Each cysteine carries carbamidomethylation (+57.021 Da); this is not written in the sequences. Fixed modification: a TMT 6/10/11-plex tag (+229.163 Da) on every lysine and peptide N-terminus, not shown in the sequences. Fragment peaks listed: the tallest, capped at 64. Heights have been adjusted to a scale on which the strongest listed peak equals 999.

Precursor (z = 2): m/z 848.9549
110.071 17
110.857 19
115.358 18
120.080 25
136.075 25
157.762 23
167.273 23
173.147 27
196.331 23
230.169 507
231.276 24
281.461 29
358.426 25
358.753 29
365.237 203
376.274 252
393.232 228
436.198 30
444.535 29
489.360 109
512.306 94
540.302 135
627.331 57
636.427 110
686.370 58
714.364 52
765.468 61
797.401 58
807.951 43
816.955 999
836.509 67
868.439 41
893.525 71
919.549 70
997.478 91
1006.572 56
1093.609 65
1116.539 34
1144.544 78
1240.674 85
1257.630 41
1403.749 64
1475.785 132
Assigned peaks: p-CH4SO++ at 816.955; cleaved tag at 230.169; y1+ at 376.274; b1+ at 393.232; a1+ at 365.237; b2+ at 540.302; y3+ at 636.427; y2+ at 489.360; a2+ at 512.306; b7-CH4SO+ at 997.478; y9-CH4SO+ at 1240.674; b8-CH4SO+ at 1144.544; y6-CH4SO+ at 919.549; y5+ at 836.509; y8-CH4SO+ at 1093.609; y4+ at 765.468; b5-CH4SO+ at 797.401; a4+ at 686.370; b3+ at 627.331; y7-CH4SO+ at 1006.572; b4+ at 714.364; b6-CH4SO+ at 868.439; b9-CH4SO+ at 1257.630; imm Y at 136.075; imm F at 120.080
Call: YFSSM[+15.9949]AEFLK (prob. 99%)
PTMs: oxidation on M5; Calculated mass: 1695.8948 Da; Mass error: +0.3 ppm; Cleavages seen: 9 of 9; Observed mass: 1695.895 Da; Order not shown by the fragments: none

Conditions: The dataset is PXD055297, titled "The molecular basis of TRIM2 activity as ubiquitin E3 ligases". The study covers Homo sapiens and Mus musculus. Conditions of this sample: method: TMT isobaric labelling, high pH reversed-phase fractionation, nanoLC-MS/MS DDA; fraction: fraction 7. Proteins were digested with trypsin. Precursor fragmentation: HCD.